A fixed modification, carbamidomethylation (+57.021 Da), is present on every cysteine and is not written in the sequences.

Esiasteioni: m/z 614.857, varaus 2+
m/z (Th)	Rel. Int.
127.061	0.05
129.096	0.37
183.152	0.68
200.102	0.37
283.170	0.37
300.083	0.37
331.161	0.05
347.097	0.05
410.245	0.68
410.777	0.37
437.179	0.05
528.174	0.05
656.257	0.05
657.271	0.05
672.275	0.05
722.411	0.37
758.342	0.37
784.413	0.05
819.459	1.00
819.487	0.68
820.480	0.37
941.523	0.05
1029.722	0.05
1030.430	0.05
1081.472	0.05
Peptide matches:
1) AQPLPPPPVANK, 90%
Modified residues: none; Bonds covered: 3 of 11; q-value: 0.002; Precursor neutral mass: 1227.699 Da; Residues whose order the peaks leave open: A1-Q2, P3-L4, P6-K12
Peaks accounted for:
200.102 b2+
410.245 b4+
722.411 y7+
819.459 y8+

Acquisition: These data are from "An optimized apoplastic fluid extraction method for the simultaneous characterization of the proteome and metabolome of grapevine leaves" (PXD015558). organism=Vitis vinifera. The sample: material: leaf apoplastic fluid; extract: apoplastic proteins, methanol/ammonium acetate precipitated, in-gel trypsin digest. Proteins were digested with trypsin. Instrument for these spectra: TripleTOF 6600.